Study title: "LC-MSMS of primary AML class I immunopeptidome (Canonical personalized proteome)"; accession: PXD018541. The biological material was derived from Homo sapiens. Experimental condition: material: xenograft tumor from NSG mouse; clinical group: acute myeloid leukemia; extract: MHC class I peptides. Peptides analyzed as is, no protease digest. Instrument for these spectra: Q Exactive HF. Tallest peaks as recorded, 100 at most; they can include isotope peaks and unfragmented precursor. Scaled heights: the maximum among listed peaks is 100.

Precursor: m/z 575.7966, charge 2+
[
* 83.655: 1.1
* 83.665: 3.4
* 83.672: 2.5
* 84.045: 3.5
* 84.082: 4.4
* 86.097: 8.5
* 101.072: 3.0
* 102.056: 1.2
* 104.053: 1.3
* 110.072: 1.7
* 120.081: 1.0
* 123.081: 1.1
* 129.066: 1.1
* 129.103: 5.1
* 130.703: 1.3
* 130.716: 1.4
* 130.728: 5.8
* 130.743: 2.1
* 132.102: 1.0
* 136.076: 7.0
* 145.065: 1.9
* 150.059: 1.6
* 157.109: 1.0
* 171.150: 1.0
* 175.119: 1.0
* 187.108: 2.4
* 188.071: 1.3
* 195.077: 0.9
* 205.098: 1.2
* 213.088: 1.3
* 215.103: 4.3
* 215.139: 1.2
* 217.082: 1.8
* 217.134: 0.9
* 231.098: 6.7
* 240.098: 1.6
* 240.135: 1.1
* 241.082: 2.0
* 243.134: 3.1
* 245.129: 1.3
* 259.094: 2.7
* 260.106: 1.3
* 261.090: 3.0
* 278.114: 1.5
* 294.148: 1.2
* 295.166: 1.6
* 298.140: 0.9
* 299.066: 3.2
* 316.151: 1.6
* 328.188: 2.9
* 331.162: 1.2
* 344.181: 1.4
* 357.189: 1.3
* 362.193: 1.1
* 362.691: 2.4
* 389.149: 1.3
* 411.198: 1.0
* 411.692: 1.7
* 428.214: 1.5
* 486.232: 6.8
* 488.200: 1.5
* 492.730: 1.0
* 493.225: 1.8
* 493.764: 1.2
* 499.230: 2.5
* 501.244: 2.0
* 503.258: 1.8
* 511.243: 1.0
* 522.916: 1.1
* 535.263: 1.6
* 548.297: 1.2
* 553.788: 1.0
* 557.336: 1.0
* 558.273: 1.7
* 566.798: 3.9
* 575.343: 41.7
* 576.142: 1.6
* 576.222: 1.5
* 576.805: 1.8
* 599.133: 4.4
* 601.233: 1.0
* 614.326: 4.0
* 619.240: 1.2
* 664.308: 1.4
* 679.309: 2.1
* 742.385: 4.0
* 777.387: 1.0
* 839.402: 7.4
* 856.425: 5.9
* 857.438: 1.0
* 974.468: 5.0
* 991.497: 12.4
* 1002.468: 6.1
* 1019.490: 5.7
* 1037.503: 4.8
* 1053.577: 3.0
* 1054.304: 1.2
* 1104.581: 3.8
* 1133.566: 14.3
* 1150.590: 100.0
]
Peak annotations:
  84.045 immonium E-H2O
  84.082 immonium K-NH3
  86.097 immonium L/I
  101.072 immonium Q
  102.056 immonium E
  132.102 y1
  136.076 immonium Y
  295.166 y2
  357.189 b3
  362.691 b6-H2O^2
  486.232 b4
  501.244 b8-H2O^2
  614.326 b5
  742.385 b6
  839.402 b7-NH3
  856.425 b7
  991.497 a8
  1002.468 b8-NH3
  1019.490 b8
  1150.590 precursor
Interpretation: REAEKQNYL
Estimated confidence: 99%
Formula: C49H79N15O17; Calculated monoisotopic mass: 1149.5778 Da; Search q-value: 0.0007; From protein: Troponin I, fast skeletal muscle (TNNI2, P48788); Position in protein: 37-45; Precursor neutral mass: 1149.579 Da; Stretches of unproven order: R1-A3